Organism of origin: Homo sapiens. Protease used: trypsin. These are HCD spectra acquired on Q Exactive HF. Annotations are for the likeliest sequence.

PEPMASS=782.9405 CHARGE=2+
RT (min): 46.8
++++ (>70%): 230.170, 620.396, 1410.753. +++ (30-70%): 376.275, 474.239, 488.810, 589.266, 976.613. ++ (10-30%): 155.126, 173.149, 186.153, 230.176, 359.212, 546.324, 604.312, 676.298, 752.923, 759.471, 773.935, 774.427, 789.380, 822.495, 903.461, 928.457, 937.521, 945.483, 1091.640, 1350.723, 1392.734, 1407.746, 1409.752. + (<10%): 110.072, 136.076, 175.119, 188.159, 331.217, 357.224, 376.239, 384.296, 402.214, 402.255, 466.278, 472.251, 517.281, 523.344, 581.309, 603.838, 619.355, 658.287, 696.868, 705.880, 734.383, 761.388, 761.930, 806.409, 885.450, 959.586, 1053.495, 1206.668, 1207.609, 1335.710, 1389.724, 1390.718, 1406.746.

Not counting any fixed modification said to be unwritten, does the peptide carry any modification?
Yes. Present: a TMT 6/10/11-plex tag on the N-terminus and a TMT 6/10/11-plex tag on K9.

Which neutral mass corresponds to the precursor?
First m/z − 1.00728, then × 2: 1563.866 Da.

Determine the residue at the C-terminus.
K (lysine).

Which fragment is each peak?
376.275,y1+ +K(+229.16)
523.344,y2+ +F
620.396,y3+ +P
976.613,y6+ +SIR
488.810,y6++
1091.640,y7+ +D
546.324,y7++
1206.668,y8+ +D
603.838,y8++
359.212,b1+ +(+229.16)-E
474.239,b2+ +D
589.266,b3+ +D
676.298,b4+ +S
789.380,b5+ +I
945.483,b6+ +R
759.471,y4-NH3+
959.586,y6-NH3+
658.287,b4-H2O+
928.457,b6-NH3+
331.217,a1+
761.388,a5+
773.935,parent-H2O++
774.427,parent-NH3++
357.224,int. SIR
472.251,int. DSIR
230.170,intact tag

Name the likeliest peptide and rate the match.
(+229.16)-EDDSIRPFK(+229.16)
Confidence: 0.99

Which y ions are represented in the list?
y1, y2, y3, y6, y7 and y8.

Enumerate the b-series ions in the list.
b1, b2, b3, b4, b5 and b6.

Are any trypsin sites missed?
Missed sites: 0.

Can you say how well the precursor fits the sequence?
Calculated m/z: 782.9404; error: +0.1 ppm.